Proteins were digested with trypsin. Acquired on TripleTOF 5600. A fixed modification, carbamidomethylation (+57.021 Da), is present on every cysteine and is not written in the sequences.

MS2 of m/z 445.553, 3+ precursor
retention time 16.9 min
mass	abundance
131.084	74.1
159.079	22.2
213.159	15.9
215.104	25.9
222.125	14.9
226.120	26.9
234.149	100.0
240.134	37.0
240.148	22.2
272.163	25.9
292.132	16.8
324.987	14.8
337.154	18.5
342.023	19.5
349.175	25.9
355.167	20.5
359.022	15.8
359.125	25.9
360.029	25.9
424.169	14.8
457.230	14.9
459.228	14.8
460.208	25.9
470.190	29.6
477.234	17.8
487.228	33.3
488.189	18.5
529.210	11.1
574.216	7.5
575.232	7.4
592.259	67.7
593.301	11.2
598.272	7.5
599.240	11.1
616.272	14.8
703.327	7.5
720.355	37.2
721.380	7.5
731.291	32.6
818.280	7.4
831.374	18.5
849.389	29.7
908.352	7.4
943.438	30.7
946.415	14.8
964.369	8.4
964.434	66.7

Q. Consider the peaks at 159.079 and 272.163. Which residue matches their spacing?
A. The gap is 113.084, which matches leucine or isoleucine (L/I), residue mass 113.084.

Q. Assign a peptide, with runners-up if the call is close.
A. SALVDEKDQDSK
ID confidence: almost certain
Lower-ranked matches: none close

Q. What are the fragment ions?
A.
131.084,a2
159.079,b2
215.104,VD internal
234.149,y2
272.163,b3
349.175,y3
359.125,DQD internal
457.230,LVDE internal
459.228,y4-H2O
460.208,y4-NH3
477.234,y4
575.232,y5-NH3
592.259,y5
703.327,y6-NH3
720.355,y6
831.374,y7-H2O
849.389,y7
946.415,y8-H2O
964.434,y8

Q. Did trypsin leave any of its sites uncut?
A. 1 found, after K7.